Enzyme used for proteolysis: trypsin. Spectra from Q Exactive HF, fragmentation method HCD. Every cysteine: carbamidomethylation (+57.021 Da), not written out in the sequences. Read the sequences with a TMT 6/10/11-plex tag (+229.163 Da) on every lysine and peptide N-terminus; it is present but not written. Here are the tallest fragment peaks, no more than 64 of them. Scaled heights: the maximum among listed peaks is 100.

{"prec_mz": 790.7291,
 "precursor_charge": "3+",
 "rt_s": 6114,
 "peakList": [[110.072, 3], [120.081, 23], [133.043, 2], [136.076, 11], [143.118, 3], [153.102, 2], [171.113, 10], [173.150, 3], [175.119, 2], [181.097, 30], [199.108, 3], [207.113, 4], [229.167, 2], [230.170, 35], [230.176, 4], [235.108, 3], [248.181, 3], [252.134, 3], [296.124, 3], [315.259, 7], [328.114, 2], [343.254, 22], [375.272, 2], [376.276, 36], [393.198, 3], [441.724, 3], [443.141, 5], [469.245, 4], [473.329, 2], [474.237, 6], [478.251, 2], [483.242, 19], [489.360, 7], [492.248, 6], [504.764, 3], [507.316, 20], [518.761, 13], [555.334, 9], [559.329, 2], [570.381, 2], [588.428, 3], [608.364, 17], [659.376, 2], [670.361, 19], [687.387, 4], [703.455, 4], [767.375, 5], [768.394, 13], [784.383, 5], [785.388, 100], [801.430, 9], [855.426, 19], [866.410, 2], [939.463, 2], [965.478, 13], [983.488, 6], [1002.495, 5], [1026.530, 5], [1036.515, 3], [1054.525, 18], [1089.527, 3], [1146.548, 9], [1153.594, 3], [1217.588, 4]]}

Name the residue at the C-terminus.
K = lysine.

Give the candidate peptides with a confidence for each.
1. LPDDDPTAVAGSFSCTMK: 0.99

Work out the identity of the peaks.
m/z 376.276: y1 +K
m/z 507.316: y2 +M
m/z 608.364: y3 +T
m/z 768.394: y4 +C
m/z 855.426: y5 +S
m/z 1002.495: y6 +F
m/z 1089.527: y7 +S
m/z 1146.548: y8 +G
m/z 1217.588: y9 +A
m/z 343.254: b1 +L
m/z 555.334: b3 +PD
m/z 670.361: b4 +D
m/z 785.388: b5 +D
m/z 983.488: b7 +PT
m/z 1054.525: b8 +A
m/z 1153.594: b9 +V
m/z 767.375: b5-H2O
m/z 965.478: b7-H2O
m/z 1036.515: b8-H2O
m/z 315.259: a1
m/z 1026.530: a8
m/z 143.118: int. AV-CO
m/z 171.113: int. AV
m/z 181.097: int. PT-H2O
m/z 199.108: int. PT
m/z 207.113: int. SF-CO
m/z 235.108: int. SF
m/z 328.114: int. PDD
m/z 443.141: int. PDDD
m/z 120.081: imm F
m/z 133.043: imm C(cam)
m/z 230.170: whole tag